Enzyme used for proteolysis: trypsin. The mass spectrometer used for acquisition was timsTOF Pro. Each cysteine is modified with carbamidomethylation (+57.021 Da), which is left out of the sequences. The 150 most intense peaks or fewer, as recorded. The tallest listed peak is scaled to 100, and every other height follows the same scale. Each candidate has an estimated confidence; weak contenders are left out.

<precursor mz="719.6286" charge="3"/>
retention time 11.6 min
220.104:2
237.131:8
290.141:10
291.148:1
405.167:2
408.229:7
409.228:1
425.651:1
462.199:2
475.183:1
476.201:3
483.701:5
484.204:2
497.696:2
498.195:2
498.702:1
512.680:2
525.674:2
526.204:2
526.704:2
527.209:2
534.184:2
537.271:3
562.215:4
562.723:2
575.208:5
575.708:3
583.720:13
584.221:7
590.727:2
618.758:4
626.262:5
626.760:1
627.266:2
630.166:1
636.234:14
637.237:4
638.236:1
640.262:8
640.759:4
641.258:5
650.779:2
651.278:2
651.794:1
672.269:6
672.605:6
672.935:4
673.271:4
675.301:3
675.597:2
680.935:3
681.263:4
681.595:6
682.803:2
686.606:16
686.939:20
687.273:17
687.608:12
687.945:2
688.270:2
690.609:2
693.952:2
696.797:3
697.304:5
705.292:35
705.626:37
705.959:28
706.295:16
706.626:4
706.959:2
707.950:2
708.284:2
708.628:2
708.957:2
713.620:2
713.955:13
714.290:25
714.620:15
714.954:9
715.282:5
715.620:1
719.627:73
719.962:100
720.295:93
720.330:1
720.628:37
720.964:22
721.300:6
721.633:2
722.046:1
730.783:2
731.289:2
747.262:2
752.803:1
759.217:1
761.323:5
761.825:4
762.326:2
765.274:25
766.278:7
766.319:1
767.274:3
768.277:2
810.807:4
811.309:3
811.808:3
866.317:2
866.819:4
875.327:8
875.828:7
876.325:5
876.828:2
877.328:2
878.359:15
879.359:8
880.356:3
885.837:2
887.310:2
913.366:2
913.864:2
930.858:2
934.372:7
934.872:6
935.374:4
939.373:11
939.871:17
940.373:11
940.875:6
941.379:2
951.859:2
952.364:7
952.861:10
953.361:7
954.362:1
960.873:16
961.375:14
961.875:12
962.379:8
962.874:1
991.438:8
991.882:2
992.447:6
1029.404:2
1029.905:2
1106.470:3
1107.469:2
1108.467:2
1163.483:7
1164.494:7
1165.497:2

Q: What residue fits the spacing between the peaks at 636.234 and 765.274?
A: The step is 129.040; glutamate (E) has residue mass 129.043 and matches it.

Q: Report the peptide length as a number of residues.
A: The peptide is 17 residues long.

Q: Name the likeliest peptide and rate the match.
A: VHK[Carbamyl]ECCHGDLLECADDR - fairly confident, 90%

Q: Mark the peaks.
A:
* 237.131 = b2
* 290.141 = y2
* 291.148 = y2 M+1
* 405.167 = y3
* 408.229 = b3
* 409.228 = b3 M+1
* 476.201 = y4
* 497.696 = b7 2+
* 498.195 = b7 2+ M+1
* 526.204 = b8 2+
* 526.704 = b8 2+ M+1
* 527.209 = b8 2+ M+2
* 537.271 = b4
* 575.208 = b9-NH3 2+
* 575.708 = b9-NH3 2+ M+1
* 583.720 = b9 2+
* 584.221 = b9 2+ M+1
* 636.234 = y5
* 637.237 = y5 M+1
* 638.236 = y5 M+2
* 640.262 = b10 2+
* 640.759 = b10 2+ M+1
* 641.258 = b10 2+ M+2
* 650.779 = y11 2+
* 651.278 = y11 2+ M+1
* 686.606 = y16 3+
* 686.939 = y16 3+ M+1
* 687.273 = y16 3+ M+2
* 687.608 = y16 3+ M+3
* 696.797 = b11 2+
* 697.304 = b5
* 713.620 = precursor-H2O 3+
* 713.955 = precursor-NH3 3+
* 714.290 = precursor-NH3 3+ M+1
* 714.620 = precursor-NH3 3+ M+2
* 714.954 = precursor-NH3 3+ M+3
* 719.627 = precursor 3+
* 719.962 = precursor 3+ M+1
* 720.295 = precursor 3+ M+2
* 720.628 = precursor 3+ M+3
* 730.783 = y12 2+
* 731.289 = y12 2+ M+1
* 747.262 = y6-H2O
* 752.803 = b12-NH3 2+
* 761.323 = b12 2+
* 761.825 = b12 2+ M+1
* 762.326 = b12 2+ M+2
* 765.274 = y6
* 766.278 = y6 M+1
* 810.807 = y13 2+
* 811.309 = y13 2+ M+1
* 811.808 = y13 2+ M+2
* 866.317 = y14-H2O 2+
* 866.819 = y14-NH3 2+
* 875.327 = y14 2+
* 875.828 = y14 2+ M+1
* 876.325 = y14 2+ M+2
* 876.828 = y14 2+ M+3
* 878.359 = y7
* 879.359 = y7 M+1
* 880.356 = y7 M+2
* 934.372 = b15 2+
* 934.872 = b15 2+ M+1
* 935.374 = b15 2+ M+2
* 951.859 = y15-H2O 2+
* 952.364 = y15-NH3 2+
* 952.861 = y15-NH3 2+ M+1
* 953.361 = y15-NH3 2+ M+2
* 960.873 = y15 2+
* 961.375 = y15 2+ M+1
* 961.875 = y15 2+ M+2
* 962.379 = y15 2+ M+3
* 991.438 = y8
* 991.882 = b16 2+
* 992.447 = y8 M+1
* 1029.404 = y16 2+
* 1029.905 = y16 2+ M+1
* 1106.470 = y9
* 1107.469 = y9 M+1
* 1108.467 = y9 M+2
* 1163.483 = y10
* 1164.494 = y10 M+1
* 1165.497 = y10 M+2